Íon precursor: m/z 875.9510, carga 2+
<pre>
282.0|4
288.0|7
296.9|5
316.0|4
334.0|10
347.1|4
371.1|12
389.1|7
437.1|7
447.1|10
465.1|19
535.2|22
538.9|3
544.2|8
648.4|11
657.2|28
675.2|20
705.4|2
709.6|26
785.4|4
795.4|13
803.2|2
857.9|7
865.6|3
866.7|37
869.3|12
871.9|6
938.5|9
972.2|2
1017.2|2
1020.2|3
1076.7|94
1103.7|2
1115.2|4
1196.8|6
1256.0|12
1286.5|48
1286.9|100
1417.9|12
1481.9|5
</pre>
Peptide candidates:
1. EGFMPLPIAFISTLSK: 99%
Mods: none
Calculated mass: 1749.9375 Da
Precursor mass error: -28.6 ppm
Explained intensity: 68%
Backbone bonds with an ion: 7 of 15
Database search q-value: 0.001
Precursor neutral mass: 1749.887 Da
Order not fixed by the main ion series: E1-F3, P5-L6, P7-A9, S12-T13, L14-K16
Ions assigned: 1286.9 [y12], 1076.7 [y10], 657.2 [b6-18], 709.6 [y13^2], 535.2 [y5], 675.2 [b6], 465.1 [b4], 795.4 [y7], 1417.9 [y13], 648.4 [y6], 334.0 [b3], 447.1 [b4-18], 938.5 [b9-18], 544.2 [b5-18], 437.1 [a4], 347.1 [y3], 316.0 [b3-18], 538.9 [y10^2], 1103.7 [b10]

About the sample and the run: Organism: Desulfobacula toluolica Tol2. Cell pellets lysed in urea/thiourea buffer, reduced, alkylated, trypsin digested in solution; 1 µg peptides separated by nanoLC (25 cm C18, 240-min gradient) and analysed on an amaZon speed ETD ion trap, positive mode, top-20 MS/MS. Conditions of this sample: strain: Tol2; material: cells. Peptides were generated by digestion with trypsin. Note that the instrument was Bruker Daltonics amaZon series. Expect fragment mass errors of up to 0.5 m/z.